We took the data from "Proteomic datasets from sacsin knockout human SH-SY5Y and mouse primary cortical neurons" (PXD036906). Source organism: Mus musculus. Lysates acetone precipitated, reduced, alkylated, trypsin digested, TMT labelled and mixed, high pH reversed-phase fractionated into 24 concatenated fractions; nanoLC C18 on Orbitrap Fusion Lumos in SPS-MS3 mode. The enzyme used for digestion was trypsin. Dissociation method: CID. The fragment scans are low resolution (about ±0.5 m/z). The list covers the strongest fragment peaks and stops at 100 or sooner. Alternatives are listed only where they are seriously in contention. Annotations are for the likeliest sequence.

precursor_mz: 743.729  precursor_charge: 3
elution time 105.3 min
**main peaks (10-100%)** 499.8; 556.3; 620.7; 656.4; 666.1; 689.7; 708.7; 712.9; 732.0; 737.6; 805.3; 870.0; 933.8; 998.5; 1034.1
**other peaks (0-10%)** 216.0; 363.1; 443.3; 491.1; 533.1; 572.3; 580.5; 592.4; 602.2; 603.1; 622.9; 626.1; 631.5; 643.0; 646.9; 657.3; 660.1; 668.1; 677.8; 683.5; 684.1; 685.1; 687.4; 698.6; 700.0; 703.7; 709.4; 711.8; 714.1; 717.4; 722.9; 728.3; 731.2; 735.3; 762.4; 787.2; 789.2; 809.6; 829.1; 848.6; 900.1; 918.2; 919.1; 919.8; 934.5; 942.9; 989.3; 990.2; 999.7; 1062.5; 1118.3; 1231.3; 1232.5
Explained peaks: [(491.1, "y5"), (805.3, "y8"), (918.2, "y9"), (989.3, "y10"), (1118.3, "y11"), (443.3, "b6²⁺"), (499.8, "b7²⁺"), (620.7, "b9²⁺"), (656.4, "b10²⁺"), (712.9, "b11²⁺"), (870.0, "b14²⁺"), (933.8, "b15²⁺"), (1034.1, "b17²⁺"), (1062.5, "b18²⁺"), (731.2, "y7-NH3"), (787.2, "y8-H2O"), (556.3, "a3 or b8²⁺"), (998.5, "b7 or b16²⁺"), (737.6, "precursor-H2O³⁺"), (919.1, "y9 iso1"), (990.2, "y10 iso1")]
Ranking:
* (tmt)-RTPMGLLLEALGQEQEAGS, probability 0.99
Modifications: a TMT 6/10/11-plex tag on the N-terminus
Calculated monoisotopic mass: 2228.1674 Da
Bond coverage: 10 of 18
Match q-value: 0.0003
Measured neutral mass: 2228.165 Da
Order not shown by the fragments: R1-L6, G12-E14, E16-A17